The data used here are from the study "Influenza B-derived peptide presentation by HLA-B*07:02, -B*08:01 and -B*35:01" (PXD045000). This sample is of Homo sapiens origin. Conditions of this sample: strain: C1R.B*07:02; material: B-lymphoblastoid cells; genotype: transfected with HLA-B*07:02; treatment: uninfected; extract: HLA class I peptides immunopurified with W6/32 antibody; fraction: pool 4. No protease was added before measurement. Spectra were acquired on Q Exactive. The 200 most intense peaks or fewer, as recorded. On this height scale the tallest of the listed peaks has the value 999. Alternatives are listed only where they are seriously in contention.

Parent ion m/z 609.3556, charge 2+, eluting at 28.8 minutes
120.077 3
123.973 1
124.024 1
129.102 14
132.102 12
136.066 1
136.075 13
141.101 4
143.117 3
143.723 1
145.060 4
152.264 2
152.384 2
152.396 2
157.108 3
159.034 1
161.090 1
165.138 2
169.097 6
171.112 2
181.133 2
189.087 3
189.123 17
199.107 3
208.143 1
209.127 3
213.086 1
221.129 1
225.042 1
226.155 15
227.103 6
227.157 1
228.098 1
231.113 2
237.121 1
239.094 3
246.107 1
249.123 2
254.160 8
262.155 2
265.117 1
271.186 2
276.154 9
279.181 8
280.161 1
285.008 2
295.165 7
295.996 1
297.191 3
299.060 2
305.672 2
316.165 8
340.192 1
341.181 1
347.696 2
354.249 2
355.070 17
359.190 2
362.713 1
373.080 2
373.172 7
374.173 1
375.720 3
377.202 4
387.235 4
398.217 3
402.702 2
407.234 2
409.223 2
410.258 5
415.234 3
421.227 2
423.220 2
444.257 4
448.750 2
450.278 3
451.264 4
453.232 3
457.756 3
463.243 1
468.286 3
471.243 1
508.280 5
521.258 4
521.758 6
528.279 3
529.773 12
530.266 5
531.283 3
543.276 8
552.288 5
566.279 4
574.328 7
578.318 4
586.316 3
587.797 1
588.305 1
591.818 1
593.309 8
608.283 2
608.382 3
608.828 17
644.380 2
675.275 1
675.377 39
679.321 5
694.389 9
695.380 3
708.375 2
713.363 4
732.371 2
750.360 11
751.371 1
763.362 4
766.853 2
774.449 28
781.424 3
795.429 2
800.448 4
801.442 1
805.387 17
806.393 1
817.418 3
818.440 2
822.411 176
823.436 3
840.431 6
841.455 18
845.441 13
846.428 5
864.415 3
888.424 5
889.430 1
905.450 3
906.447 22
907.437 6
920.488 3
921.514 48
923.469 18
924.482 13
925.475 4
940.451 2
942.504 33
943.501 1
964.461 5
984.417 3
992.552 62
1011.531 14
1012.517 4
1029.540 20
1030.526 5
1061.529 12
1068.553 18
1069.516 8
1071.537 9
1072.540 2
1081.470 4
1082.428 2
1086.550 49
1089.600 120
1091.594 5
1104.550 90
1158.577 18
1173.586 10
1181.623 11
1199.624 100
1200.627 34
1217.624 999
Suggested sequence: KPAFVTSQRAL
ID confidence: high
Calculated mass: 1216.6928 Da; Bonds covered: 7 of 10; From protein: Protein MMS22-like (MMS22L, Q6ZRQ5); Stretches of unproven order: S7-A10
Annotated peaks:
| m/z | ion |
|---|---|
| 132.102 | y1 |
| 574.328 | y5 |
| 675.377 | y6 |
| 774.449 | y7 |
| 921.514 | y8 |
| 992.552 | y9 |
| 1089.600 | y10 |
| 226.155 | b2 |
| 297.191 | b3 |
| 444.257 | b4 |
| 644.380 | b6 |
| 208.143 | b2-H2O |
| 209.127 | b2-NH3 |
| 279.181 | b3-H2O |
| 280.161 | b3-NH3 |
| 841.455 | b8-H2O |
| 421.227 | b8-H2O^2 |
| 227.157 | b2 M+1 |
Likely co-fragmented peptide: KPKNPEFTSGL (2+), giving y2 189.123, y3 276.154, b3 354.249, y4 377.202, b6 694.389, b8 942.504, b9 1029.540, b10 1086.550